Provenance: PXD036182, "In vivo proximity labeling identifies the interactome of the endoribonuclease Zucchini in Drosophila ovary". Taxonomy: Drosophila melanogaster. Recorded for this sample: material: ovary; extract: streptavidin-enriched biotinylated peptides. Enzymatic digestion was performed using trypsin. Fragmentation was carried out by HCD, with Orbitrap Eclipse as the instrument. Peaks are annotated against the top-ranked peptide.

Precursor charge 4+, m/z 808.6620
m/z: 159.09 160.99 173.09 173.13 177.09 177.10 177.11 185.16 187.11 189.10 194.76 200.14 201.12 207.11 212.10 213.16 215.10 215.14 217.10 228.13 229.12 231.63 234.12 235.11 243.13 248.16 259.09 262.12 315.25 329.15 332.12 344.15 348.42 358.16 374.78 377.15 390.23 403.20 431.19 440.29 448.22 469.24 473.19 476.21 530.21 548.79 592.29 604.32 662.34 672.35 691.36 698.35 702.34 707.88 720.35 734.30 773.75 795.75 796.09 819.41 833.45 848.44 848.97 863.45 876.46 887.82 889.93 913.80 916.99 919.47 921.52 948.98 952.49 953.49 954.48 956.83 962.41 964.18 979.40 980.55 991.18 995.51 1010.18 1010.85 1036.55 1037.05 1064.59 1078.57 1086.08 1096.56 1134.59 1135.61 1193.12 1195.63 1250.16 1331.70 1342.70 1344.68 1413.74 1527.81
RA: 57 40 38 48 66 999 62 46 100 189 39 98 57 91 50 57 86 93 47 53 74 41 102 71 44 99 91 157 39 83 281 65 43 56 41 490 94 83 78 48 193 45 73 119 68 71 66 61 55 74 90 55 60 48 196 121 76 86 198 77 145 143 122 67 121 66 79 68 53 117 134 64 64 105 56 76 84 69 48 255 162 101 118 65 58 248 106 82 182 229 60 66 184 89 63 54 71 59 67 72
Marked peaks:
  173.09 AT internal
  173.13 VT-CO internal
  177.10 a1
  185.16 VL-CO internal
  187.11 y4-NH3 2+
  200.14 KA internal
  201.12 VT internal
  213.16 VL internal
  215.10 DV internal
  215.14 EI-CO internal
  229.12 VE internal
  234.12 a2
  243.13 EI internal
  248.16 y2
  259.09 EE internal
  262.12 b2
  344.15 DVE internal
  358.16 VEE internal
  377.15 b3
  390.23 y4
  448.22 a4
  473.19 DVEE internal
  476.21 b4
  548.79 y10 2+
  592.29 y6
  691.36 y19 3+
  702.34 y7-H2O
  720.35 y7
  734.30 b6
  795.75 y22 3+
  796.09 y22 3+ isotope
  833.45 y23 3+
  848.44 y8
  848.97 y16 2+
  876.46 y24 3+
  919.47 y25 3+
  952.49 y26 3+
  962.41 b8
  995.51 y9
  1036.55 y19 2+
  1086.08 y20 2+
  1096.56 y10
  1135.61 y21 2+
  1193.12 y22 2+
  1195.63 y11
  1342.70 y12
  1413.74 y13
Best candidate: [Carbamidomethyl]-FGDVEEIDVVC[Carbamidomethyl]SKAVLAFVTFKQSDAATK - moderate